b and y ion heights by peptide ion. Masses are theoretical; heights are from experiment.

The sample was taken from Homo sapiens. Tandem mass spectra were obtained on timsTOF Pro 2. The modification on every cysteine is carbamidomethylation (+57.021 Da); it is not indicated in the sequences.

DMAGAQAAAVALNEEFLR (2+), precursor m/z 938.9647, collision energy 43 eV
1) [435.271,3276] y3
2) [446.170,5708] b5
3) [564.314,3955] y4
4) [574.229,7515] b6
5) [645.266,4802] b7
6) [693.357,5479] y5
7) [716.303,8418] b8
8) [787.340,5312] b9
9) [807.400,4690] y6
10) [886.409,5195] b10
11) [920.484,7231] y7
12) [957.446,7007] b11
13) [991.521,8755] y8
14) [1090.589,3503] y9
15) [1161.626,10000] y10
16) [1232.663,2260] y11
17) [1303.700,6104] y12
18) [1431.759,4634] y13
19) [1559.818,5195] y15
20) [1630.855,4180] y16

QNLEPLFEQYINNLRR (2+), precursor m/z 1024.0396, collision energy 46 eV
1) [331.220,4082] y2
2) [558.347,10000] y4
3) [785.474,8672] y6
4) [971.483,5000] b8
5) [1076.596,7959] y8
6) [1562.844,1224] y12